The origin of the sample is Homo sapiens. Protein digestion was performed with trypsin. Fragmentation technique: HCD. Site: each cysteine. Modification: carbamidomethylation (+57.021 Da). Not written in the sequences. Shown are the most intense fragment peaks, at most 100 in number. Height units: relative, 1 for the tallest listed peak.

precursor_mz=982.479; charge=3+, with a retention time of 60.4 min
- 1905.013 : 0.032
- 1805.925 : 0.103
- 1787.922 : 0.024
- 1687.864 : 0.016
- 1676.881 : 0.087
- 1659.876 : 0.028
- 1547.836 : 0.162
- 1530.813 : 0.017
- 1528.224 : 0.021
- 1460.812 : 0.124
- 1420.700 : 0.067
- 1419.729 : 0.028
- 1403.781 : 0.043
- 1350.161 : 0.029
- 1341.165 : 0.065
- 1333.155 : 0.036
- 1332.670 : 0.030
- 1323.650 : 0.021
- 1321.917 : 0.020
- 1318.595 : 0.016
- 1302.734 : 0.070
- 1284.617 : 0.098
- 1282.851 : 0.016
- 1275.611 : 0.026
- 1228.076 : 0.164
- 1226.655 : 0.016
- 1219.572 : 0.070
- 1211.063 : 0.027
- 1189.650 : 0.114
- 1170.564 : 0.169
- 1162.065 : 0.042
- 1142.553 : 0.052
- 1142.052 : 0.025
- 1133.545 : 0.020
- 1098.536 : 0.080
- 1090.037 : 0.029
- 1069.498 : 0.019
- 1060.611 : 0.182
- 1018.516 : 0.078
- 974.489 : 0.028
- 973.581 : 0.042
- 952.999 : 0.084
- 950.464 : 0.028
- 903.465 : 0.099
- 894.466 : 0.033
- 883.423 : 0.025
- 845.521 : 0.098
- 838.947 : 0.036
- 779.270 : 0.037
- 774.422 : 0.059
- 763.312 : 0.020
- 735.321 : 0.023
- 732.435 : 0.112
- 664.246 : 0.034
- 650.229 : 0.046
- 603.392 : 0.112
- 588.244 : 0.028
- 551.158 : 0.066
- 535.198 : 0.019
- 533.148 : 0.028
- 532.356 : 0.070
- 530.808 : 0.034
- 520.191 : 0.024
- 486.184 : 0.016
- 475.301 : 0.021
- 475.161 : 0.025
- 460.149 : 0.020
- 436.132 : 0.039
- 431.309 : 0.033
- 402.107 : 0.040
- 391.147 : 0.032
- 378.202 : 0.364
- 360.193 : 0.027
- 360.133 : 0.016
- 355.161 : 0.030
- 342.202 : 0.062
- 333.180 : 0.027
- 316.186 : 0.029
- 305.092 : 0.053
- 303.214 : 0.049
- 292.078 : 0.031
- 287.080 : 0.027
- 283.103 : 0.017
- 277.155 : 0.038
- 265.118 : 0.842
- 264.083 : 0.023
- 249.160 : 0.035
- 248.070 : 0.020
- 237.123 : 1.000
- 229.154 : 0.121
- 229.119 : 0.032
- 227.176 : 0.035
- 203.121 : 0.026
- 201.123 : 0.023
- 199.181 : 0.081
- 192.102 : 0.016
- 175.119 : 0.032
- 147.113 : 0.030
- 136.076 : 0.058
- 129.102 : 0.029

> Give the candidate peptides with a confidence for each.
TYLLDGSCMVEESGTLESQLEATKRK
Confidence: 0.99

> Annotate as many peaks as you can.
129.102 [y1-18]; 136.076 [imm(Y)]; 147.113 [y1]; 199.181 [int LL-28]; 201.123 [int LD-28]; 227.176 [int LL]; 229.119 [int LD]; 237.123 [a2]; 248.070 [int SC]; 249.160 [int YL-28]; 264.083 [int CM-28]; 265.118 [b2]; 277.155 [int YL]; 287.080 [int GSC-18]; 292.078 [int CM]; 303.214 [y2]; 305.092 [int GSC]; 342.202 [int LLD]; 360.193 [b3-18]; 378.202 [b3]; 391.147 [int CMV]; 431.309 [y3]; 436.132 [int GSCM]; 520.191 [int CMVE]; 530.808 [y9^2]; 532.356 [y4]; 603.392 [y5]; 732.435 [y6]; 774.422 [y14^2]; 838.947 [y15^2]; 845.521 [y7]; 894.466 [y16-18^2]; 903.465 [y16^2]; 952.999 [y17^2]; 973.581 [y8]; 1018.516 [y18^2]; 1060.611 [y9]; 1098.536 [y19^2]; 1133.545 [y20-17^2]; 1142.052 [y20^2]; 1142.553 [y20^2+i]; 1170.564 [y21^2]; 1189.650 [y10]; 1219.572 [y22-17^2]; 1228.076 [y22^2]; 1275.611 [y23-18^2]; 1284.617 [y23^2]; 1302.734 [y11]; 1341.165 [y24^2]; 1403.781 [y12]; 1460.812 [y13]; 1530.813 [y14-17]; 1547.836 [y14]; 1676.881 [y15]; 1787.922 [y16-18]; 1805.925 [y16]

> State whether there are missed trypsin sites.
The sequence shows 2: after K24 and R25.